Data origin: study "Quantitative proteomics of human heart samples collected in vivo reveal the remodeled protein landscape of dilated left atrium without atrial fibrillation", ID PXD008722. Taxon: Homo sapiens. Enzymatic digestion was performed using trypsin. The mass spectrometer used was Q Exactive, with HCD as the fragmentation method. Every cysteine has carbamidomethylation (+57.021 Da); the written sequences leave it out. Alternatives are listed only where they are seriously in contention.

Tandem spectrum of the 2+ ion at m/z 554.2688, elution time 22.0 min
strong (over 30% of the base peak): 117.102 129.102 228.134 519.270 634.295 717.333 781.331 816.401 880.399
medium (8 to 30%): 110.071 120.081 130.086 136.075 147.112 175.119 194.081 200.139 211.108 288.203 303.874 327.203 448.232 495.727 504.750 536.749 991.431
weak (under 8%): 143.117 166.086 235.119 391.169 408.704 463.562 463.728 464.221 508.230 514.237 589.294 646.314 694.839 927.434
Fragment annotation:
ion	m/z
y1	175.12
a2	200.14
b2-NH3	211.11
b2	228.13
y2	288.20
b3	327.20
y6++	391.17
y3	448.23
y8-H2O++	495.73
y4	519.27
y5	634.30
y6-CH4SO	717.33
y6	781.33
y7-CH4SO	816.40
y7	880.40
y8-NH3	991.43
Proposed peptide: VQVM[Oxidation]DACLR
Conf.: firm, 99%
Chemical formula: C44H78N14O15S2 | Precursor error: +1.6 ppm | Precursor neutral mass: 1106.523 Da